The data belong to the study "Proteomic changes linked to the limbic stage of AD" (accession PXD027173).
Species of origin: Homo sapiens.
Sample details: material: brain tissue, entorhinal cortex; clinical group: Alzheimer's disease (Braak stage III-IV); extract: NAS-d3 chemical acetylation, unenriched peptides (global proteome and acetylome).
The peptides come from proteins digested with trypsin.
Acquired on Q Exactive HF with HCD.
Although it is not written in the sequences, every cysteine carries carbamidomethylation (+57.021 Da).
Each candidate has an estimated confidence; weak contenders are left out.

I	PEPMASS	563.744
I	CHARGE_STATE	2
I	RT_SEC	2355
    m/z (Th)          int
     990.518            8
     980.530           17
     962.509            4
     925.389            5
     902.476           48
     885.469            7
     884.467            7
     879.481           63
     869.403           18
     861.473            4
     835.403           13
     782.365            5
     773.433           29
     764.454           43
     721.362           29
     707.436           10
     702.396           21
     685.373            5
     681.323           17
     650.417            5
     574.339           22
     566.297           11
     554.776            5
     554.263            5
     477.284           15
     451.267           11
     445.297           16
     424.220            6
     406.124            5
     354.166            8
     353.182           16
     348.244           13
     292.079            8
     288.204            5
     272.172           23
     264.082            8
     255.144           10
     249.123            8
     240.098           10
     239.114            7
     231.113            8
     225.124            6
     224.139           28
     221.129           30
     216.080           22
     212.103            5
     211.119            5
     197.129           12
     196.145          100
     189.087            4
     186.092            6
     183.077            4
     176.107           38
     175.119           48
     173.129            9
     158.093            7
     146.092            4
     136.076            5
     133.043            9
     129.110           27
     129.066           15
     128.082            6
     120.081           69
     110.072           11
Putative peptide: CMNPSAYQR
Certainty: 0.30
Other candidates: anything else - 0.70
Marked peaks: 133.043 a(1) | 136.076 Y immonium | 158.093 y(1)-NH3 | 175.119 y(1) | 264.082 a(2) | 292.079 b(2) | 406.124 b(3) | 721.362 y(6) | 835.403 y(7)